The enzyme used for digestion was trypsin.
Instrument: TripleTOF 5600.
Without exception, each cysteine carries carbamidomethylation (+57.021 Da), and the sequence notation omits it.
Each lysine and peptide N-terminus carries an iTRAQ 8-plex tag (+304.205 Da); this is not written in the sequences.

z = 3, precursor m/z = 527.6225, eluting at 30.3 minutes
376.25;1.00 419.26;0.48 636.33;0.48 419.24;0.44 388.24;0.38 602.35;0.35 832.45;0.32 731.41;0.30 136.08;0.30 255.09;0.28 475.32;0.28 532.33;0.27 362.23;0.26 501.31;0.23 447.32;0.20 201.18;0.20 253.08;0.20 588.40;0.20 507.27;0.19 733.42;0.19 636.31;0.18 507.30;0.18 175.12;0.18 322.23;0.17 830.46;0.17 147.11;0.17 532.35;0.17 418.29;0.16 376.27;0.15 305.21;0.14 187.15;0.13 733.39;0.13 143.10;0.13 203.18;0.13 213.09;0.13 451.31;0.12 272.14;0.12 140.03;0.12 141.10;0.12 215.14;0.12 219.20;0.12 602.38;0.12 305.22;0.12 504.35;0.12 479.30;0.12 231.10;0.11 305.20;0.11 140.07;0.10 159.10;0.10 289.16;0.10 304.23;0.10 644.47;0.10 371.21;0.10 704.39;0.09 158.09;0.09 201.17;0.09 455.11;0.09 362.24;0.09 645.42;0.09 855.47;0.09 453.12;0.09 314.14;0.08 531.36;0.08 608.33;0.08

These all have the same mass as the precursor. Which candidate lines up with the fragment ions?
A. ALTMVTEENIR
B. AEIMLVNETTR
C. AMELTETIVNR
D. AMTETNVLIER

(C)
Matched b and y fragment ions: 2 for A, 3 for B, 10 for C and 4 for D.

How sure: 99%
Peak identities:
m/z 158.09: y1-NH3
m/z 175.12: y1
m/z 272.14: y2-NH3
m/z 289.16: y2
m/z 371.21: y3-NH3
m/z 376.25: b1
m/z 388.24: y3
m/z 479.30: a2
m/z 501.31: y4
m/z 507.30: b2
m/z 602.35: y5
m/z 608.33: a3
m/z 636.33: b3
m/z 731.41: y6
m/z 832.45: y7